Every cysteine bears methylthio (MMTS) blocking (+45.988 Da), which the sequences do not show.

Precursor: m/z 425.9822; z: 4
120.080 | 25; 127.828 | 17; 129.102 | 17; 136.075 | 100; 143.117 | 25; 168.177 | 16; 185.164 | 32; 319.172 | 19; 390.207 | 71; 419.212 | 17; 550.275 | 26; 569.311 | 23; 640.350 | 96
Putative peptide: RLEETHAVYLVASGR
Match confidence: 90%
Modified residues: none
Formula: C74H121N23O23
Cleavages seen: 4 of 14
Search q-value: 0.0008
Labelled peaks: 136.075 (imm. Y); 319.172 (y3); 390.207 (y4); 419.212 (b7 2+); 550.275 (b9 2+)

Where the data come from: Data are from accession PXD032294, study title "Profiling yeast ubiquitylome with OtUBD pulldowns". The sample originates from Saccharomyces cerevisiae. Conditions of this sample: material: whole cell lysate, affinity pulldown eluate; medium: YPD; time: mid-exponential phase. Protease used: trypsin. Instrument | Q Exactive.